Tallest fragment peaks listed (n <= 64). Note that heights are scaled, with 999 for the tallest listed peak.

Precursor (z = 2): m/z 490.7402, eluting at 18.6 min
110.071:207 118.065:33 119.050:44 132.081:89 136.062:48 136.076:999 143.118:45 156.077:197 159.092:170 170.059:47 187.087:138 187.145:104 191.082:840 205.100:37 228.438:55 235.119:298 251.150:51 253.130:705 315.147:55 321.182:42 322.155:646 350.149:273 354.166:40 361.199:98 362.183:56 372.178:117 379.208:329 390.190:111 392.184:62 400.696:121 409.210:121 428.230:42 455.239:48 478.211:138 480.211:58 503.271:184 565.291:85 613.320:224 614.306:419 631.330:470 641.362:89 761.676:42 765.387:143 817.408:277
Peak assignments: 156.077 -> y(1) +H; 253.130 -> y(2) +P; 390.190 -> y(3) +H; 503.271 -> y(4) +I; 631.330 -> y(5) +Q; 817.408 -> y(6) +W; 409.210 -> y(6)++; 350.149 -> b(2) +YW; 478.211 -> b(3) +Q; 235.119 -> y(2)-H2O; 372.178 -> y(3)-H2O; 614.306 -> y(5)-NH3; 400.696 -> y(6)-NH3++; 322.155 -> a(2); 251.150 -> int(IH); 315.147 -> int(WQ); 379.208 -> int(QIH); 428.230 -> int(WQI); 565.291 -> int(WQIH); 110.071 -> imm H; 136.076 -> imm Y; 159.092 -> imm W
ID: YWQIHPH
Confidence: firm
PTMs: none
Chemical formula: C48H61N13O10
Intensity explained: 72%
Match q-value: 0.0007
Protein's organism: Rattus norvegicus
Measured neutral mass: 979.466 Da
Cleavage: one end was not made by the enzyme
Stretches of unproven order: none

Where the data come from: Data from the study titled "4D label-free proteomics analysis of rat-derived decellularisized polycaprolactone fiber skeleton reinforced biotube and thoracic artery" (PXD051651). Sample organism: Rattus norvegicus. Experimental condition: material: decellularized polycaprolactone fiber reinforced biotube. The proteins had been digested by trypsin. Instrument = Orbitrap Fusion; fragmentation = HCD.